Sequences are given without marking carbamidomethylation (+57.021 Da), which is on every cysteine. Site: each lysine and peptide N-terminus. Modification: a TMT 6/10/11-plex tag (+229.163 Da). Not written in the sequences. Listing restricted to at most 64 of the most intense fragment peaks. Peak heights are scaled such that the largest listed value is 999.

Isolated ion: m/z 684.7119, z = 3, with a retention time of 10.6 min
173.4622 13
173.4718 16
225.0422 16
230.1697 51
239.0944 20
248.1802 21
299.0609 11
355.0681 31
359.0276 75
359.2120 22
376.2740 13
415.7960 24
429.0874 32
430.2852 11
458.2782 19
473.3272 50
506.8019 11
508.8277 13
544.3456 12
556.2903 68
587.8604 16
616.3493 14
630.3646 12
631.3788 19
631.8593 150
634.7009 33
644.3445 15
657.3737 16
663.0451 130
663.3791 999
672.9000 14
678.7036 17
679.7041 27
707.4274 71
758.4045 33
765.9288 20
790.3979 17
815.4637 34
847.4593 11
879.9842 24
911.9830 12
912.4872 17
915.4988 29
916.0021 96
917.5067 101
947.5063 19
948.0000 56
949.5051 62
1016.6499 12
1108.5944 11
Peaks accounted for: 376.2740 is y1 +K, 473.3272 is y2 +P, 415.7960 is y3²⁺ +K, 1016.6499 is y5 +GE, 508.8277 is y5²⁺, 544.3456 is y6²⁺ +A, 587.8604 is y7²⁺ +S, 631.3788 is y8²⁺ +S, 847.4593 is y12²⁺, 359.2120 is b1 +E, 458.2782 is b2 +V, 644.3445 is b4 +GE, 790.3979 is b11²⁺, 815.4637 is y12-CH4SO²⁺, 430.2852 is a2, 616.3493 is a4, 663.3791 is parent-CH4SO³⁺, 678.7036 is parent-H2O³⁺, 230.1697 is whole tag
Interpretation: EVGEM(+15.99)SSAGEKPK
Assignment confidence: 90%
Modified residues: oxidation on M5 | Source protein: UBX domain-containing protein 2 (CTHT_0013080, G0S1C2) | Organism: Chaetomium thermophilum | Order not shown by the fragments: G3-E4, G9-E10

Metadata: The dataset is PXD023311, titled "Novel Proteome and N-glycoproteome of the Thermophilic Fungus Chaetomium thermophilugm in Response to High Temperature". Origin (species): Thermochaetoides thermophila. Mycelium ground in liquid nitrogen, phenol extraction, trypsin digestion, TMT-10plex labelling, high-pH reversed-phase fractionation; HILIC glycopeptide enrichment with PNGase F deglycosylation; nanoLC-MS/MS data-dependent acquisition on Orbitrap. Conditions of this sample: strain: CGMCC 3.17990; material: mycelium; medium: CCM medium; time: 3 days growth; temperature: 30, 50 and 55 °C mixed in one TMT set; fraction: 9. Cleavage enzyme: trypsin. The spectra come from Q Exactive Plus, and fragmentation was by HCD.